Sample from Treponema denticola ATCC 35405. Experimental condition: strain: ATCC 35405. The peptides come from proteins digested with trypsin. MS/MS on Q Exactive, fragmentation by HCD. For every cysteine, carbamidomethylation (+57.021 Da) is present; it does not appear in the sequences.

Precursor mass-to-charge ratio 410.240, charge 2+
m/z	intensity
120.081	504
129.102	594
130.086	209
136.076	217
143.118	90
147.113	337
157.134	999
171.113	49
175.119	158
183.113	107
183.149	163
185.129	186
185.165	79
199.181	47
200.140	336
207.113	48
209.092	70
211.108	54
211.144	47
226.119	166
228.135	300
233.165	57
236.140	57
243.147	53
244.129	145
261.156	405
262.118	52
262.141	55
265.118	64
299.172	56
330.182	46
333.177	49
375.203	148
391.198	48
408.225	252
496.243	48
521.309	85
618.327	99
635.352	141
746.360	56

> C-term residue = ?
Lysine [K].

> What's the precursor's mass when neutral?
In daltons, 818.465, from (m/z − 1.00728) × 2.

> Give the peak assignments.
a2 157.13
y1-H2O 129.10
imm. F 120.08
y2 261.16
y1 147.11
int. LN-CO 200.14
int. LN 228.14
y3 408.23
y1-NH3 130.09
b2 185.13
int. NLF 375.20
y2-NH3 244.13
y5 635.35
y5-NH3 618.33
y4 521.31
b3 299.17
y2-H2O 243.15
int. FN 262.12
y3-NH3 391.20

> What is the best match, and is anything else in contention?
ALNLFNK (confidence 99%)

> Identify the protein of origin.
Adenylate/guanylate cyclase catalytic domain protein (TDE_0932, Q73P67), residues 890 to 896.

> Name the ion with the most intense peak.
Assignment for m/z 157.134: a2, i.e. the first 2 residues (AL), charge 1+, minus CO.

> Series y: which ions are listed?
y1, y2, y3, y4 and y5.

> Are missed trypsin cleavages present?
Zero.